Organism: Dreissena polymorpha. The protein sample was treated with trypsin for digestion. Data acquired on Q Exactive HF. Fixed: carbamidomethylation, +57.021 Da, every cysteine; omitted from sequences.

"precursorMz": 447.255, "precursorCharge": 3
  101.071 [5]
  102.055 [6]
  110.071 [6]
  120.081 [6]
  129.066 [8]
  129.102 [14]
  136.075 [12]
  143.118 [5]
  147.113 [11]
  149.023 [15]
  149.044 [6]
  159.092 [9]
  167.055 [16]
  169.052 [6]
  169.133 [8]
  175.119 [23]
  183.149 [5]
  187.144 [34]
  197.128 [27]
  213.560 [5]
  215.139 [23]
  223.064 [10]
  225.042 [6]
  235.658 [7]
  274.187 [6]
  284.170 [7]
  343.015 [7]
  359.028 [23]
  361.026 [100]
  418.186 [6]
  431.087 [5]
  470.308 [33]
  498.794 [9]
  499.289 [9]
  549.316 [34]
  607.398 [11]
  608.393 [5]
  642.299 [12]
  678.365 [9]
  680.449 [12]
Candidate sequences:
1. EITCRPLPVVR	confident, 99%
Share of listed intensity explained: 30% | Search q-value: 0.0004 | Protein match: Sushi, von Willebrand factor type A, EGF and pentraxin domain-containing protein 1 (DPMN_082572, A0A9D3Y9H7) | Position in protein: 60-70 | Precursor neutral mass: 1338.743 Da
Assigned peaks: 102.055: a1, 175.119: y1, 215.139: a2, 235.658: y4++, 274.187: y2, 418.186: TCR internal, 470.308: y4, 498.794: y8++, 549.316: y9++, 642.299: b5-H2O, 680.449: y6